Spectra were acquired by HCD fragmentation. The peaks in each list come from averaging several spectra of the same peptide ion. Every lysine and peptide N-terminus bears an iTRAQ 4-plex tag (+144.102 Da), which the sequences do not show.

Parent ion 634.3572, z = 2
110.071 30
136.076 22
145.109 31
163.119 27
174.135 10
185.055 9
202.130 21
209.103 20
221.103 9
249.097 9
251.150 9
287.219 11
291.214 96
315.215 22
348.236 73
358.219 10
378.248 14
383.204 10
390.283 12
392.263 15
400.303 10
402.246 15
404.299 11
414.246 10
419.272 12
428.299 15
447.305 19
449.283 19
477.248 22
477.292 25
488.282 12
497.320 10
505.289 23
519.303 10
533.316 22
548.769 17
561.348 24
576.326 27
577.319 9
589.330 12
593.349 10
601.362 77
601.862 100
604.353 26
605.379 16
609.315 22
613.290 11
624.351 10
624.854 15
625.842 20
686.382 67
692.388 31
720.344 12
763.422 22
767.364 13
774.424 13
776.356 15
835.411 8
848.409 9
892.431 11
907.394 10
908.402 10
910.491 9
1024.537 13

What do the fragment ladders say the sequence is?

With a charge of 2+, the precursor at m/z 634.3572 amounts to 1266.700 Da as a neutral molecule.

y series | from C-terminus | start H2O + H+ (19.018):
y1 291.214: +272.196 = K(+144.10)
y2 348.236: +57.022 = G
y3 447.305: +99.069 = V
y4 561.348: +114.043 = N
y5 692.388: +131.040 = M
y6 763.422: +71.034 = A
y7 910.491: +147.069 = F
y8 1024.537: +114.046 = N
Gap from the last y ion to MH+: 243.17 = V with the terminal +144.10

With a proton (1.007) as the starting point, the b ladder from the N-terminus reads:
b2 358.219: +357.212 = maybe G + R, or N + V, after taking off the terminal +144.10; order not shown
b3 505.289: +147.070 = F
b4 576.326: +71.037 = A

So the match is VNFAMNVGK, and its mass works out to 1266.700 Da.

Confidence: secure, 99%
Annotated peaks:
mz,ion
145.109,whole tag
291.214,y1
348.236,y2
358.219,b2
447.305,y3
477.292,a3
505.289,b3
561.348,y4
576.326,b4
577.319,b4 M+1
625.842,precursor-NH3²⁺
692.388,y5
763.422,y6
910.491,y7
1024.537,y8